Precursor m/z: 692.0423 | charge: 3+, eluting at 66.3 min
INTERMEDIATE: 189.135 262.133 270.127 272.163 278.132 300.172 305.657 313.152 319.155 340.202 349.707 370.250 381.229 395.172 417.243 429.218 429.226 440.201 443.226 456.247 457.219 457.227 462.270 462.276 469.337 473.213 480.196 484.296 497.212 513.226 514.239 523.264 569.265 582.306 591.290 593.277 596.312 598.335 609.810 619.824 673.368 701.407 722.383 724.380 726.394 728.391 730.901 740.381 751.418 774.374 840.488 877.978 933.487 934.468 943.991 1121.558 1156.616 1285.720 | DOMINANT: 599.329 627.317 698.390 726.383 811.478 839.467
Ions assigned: 457.219 is b4, 514.239 is b5, 627.317 is b6, 726.394 is b7, 839.467 is b8, 1156.616 is b11, 724.380 is b13²⁺, 1121.558 is y11-NH3, 609.810 is y12-NH3²⁺, 497.212 is b5-NH3, 305.657 is b6-NH3²⁺, 877.978 is b17-NH3²⁺, 599.329 is a6, 811.478 is a8, 462.270 is KYLG internal
Match: DNARGLVLPGYKYLGPGNGL (probable)
Modifications: none
Formula: C94H148N26O27
Monoisotopic mass: 2073.1007 Da
Precursor mass error: +2.1 ppm
Matched intensity: 39%
Cleavages seen: 7 of 19
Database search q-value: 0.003
Observed mass: 2073.105 Da
Residues the ladder does not order: D1-R4, P9-Y11, K12-Y13, L14-L20

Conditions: Proteins were proteolysed with Asp-N. Instrument = timsTOF fleX MALDI-2.